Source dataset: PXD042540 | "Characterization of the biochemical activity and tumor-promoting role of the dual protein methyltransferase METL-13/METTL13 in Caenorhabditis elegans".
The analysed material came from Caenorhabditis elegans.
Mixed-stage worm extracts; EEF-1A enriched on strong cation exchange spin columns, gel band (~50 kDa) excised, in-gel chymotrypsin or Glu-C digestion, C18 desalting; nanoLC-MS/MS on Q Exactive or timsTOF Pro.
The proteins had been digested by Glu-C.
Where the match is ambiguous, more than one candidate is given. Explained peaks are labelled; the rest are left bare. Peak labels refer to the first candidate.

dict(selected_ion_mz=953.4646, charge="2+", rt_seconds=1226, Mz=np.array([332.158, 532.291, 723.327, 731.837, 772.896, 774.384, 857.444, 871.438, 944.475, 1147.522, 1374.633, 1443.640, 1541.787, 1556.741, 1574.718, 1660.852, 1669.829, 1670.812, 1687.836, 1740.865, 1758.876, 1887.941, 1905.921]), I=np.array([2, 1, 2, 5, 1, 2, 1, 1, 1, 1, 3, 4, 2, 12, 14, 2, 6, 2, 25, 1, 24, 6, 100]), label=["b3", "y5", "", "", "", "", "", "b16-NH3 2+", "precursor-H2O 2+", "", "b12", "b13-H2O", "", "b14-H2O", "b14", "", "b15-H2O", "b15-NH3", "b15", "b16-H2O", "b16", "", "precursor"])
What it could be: {"LSMDNSRNLDLDSIIAE": "85%"}
Elemental formula: C78H132N22O31S
Calculated mass: 1904.9150 Da
Error: -0.2 ppm
Bond coverage: 5 of 16
Precursor neutral mass: 1904.915 Da